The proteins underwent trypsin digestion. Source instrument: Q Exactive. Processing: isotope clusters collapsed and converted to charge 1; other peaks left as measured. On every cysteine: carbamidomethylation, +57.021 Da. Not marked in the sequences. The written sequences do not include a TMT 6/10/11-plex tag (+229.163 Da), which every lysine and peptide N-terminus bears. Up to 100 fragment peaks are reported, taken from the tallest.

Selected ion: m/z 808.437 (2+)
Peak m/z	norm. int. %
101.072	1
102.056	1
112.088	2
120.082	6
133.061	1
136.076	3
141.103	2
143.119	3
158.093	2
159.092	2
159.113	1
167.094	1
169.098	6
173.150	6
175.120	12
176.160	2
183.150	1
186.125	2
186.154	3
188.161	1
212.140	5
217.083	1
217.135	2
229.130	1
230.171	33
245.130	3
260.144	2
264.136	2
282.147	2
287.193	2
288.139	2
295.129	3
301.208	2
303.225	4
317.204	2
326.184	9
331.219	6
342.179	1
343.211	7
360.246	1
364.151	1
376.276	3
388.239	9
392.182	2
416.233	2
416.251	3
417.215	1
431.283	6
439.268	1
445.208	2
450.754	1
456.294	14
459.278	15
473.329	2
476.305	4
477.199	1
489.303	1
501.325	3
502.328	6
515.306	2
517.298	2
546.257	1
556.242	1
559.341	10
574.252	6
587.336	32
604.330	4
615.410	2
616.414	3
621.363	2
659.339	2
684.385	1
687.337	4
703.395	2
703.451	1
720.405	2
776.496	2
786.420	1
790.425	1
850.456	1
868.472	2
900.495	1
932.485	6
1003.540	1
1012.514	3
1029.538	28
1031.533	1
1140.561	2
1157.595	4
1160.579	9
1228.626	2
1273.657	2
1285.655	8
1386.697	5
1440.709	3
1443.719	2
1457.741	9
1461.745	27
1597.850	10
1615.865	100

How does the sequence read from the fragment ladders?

Converting the precursor at m/z 808.437 (2+) to neutral mass gives 1614.859 Da.

y ladder, read from the C-terminal end, beginning with water plus a proton (19.018):
y1 175.120: +156.102 = R
y3 343.211: +168.091 = a gap that could be A + P
y4 456.294: +113.083 = L/I
y(n) 932.485: +476.191 = an open gap
y(n) 1029.538: +97.053 = P
y(n) 1157.595: +128.057 = Q
y(n) 1228.626: +71.031 = A
y(n) 1285.655: +57.029 = G
Step from the final y ion to the whole peptide (MH+): 330.21 = T with the terminal +229.16

b series, N-terminal residue first, counted from a proton (1.007):
b1 331.219: +330.212 = T with the terminal +229.16
b2 388.239: +57.020 = G
b3 459.278: +71.039 = A
b4 587.336: +128.058 = Q
b5 684.385: +97.049 = P
b7 868.472: +184.087 = a gap that could be P + S
b8 1031.533: +163.061 = Y
b9 1160.579: +129.046 = E
b10 1273.657: +113.078 = L/I
The whole peptide (MH+ - H2O) lies 324.20 above the last b ion, matching an open gap

From these steps alone: TGAQP(184.087 Da)YEL(168.091 Da)R. I and L are not distinguished.

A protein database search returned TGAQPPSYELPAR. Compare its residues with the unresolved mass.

184.087 = PS (calculated 184.085)
168.091 = PA (calculated 168.090)
Its calculated mass is 1614.857 Da, and the precursor gives 1614.859.

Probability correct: 99%
Labelled peaks: 175.120 = y1, 343.211 = y3, 456.294 = y4, 932.485 = y8, 1029.538 = y9, 1157.595 = y10, 1228.626 = y11, 1285.655 = y12, 331.219 = b1, 388.239 = b2, 459.278 = b3, 587.336 = b4, 684.385 = b5, 868.472 = b7, 1031.533 = b8, 1160.579 = b9, 1273.657 = b10, 158.093 = y1-NH3, 229.130 = y2-NH3, 326.184 = y3-NH3, 439.268 = y4-NH3, 1012.514 = y9-NH3, 1140.561 = y10-NH3, 850.456 = b7-H2O, 303.225 = a1, 360.246 = a2, 431.283 = a3, 559.341 = a4, 1003.540 = a8, 1615.865 = precursor, 264.136 = internal-PPS-H2O, 282.147 = internal-PPS, 445.208 = internal-PPSY, 477.199 = internal-PSYE, 574.252 = internal-PPSYE, 687.337 = internal-PPSYEL, 101.072 = Imm-Q, 102.056 = Imm-E, 112.088 = Imm-R-NH3, 136.076 = Imm-Y, 230.171 = tag ion